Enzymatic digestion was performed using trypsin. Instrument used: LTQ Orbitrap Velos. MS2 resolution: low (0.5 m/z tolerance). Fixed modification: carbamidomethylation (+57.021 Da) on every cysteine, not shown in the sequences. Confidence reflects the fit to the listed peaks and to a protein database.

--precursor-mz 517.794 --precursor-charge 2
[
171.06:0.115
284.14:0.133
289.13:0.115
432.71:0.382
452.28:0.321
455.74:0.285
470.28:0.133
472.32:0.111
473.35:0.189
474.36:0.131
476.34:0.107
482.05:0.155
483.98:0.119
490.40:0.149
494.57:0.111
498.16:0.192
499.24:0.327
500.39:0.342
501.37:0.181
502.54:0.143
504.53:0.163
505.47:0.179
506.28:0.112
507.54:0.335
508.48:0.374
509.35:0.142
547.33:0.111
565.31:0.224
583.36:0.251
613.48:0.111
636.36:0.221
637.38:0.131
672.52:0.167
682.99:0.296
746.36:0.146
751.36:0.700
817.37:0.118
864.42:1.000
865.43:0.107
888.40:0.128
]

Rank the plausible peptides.
GILDALYAAK [high]

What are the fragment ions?
y3 at 289.13, y4 at 452.28, y5 at 565.31, y6 at 636.36, y7 at 751.36, y8 at 864.42, y8 2+ at 432.71, b2 at 171.06, b3 at 284.14, b5 at 470.28, b6 at 583.36, b7 at 746.36, b8 at 817.37, b9 at 888.40, y5-H2O at 547.33, precursor-H2O 2+ at 508.48, y8 iso1 at 865.43

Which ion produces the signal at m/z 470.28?
The signal at m/z 470.28 corresponds to b5, namely the first 5 residues (GILDA), charge 1+.

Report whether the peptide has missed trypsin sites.
No, none.

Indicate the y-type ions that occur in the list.
y3, y4, y5, y6, y7 and y8.

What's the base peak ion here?
m/z 864.42: y8, the last 8 residues (LDALYAAK), charge 1+.